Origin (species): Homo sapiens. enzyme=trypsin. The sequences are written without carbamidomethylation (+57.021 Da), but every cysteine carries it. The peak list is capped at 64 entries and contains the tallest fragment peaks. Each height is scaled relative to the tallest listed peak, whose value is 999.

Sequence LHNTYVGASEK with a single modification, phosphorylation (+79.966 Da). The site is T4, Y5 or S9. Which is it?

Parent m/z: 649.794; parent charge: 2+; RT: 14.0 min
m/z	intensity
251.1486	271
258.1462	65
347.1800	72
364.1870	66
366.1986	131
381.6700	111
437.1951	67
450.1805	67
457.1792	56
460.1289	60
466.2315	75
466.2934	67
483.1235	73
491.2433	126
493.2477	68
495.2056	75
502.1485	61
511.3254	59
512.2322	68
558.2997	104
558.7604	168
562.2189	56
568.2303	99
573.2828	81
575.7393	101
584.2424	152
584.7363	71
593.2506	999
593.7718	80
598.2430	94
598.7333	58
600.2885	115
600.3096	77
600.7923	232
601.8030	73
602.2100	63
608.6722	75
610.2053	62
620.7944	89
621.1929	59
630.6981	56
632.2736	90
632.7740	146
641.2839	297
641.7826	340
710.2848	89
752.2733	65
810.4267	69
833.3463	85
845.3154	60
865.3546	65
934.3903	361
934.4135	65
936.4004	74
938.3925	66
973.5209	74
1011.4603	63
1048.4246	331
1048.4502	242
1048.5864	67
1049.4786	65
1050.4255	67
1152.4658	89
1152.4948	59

The site turns out to be Y5: LHNTY(+79.97)VGASEK. When tested against b4 at 466.2315 and y7 at 833.3463, the placement at Y5 holds and the placement at T4 does not. y5 at 491.2433, b7 at 865.3546 and b8 at 936.4004 can be explained by Y5 but not by S9.

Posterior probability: 99%
Fragment assignments:
ion	m/z
y5	491.2433
y7	833.3463
y8	934.3903
y9	1048.4246
y10^2+	593.2506
b2	251.1486
b4	466.2315
b7	865.3546
b8	936.4004
b10	1152.4658
y2-H2O	258.1462
y6-NH3	573.2828
y10-H2O^2+	584.2424
y10-NH3^2+	584.7363
b3-H2O	347.1800
b10-NH3^2+	568.2303
precursor-H3PO4^2+	600.7923
precursor-NH3^2+	641.2839
precursor-NH3^2+ M+1	641.7826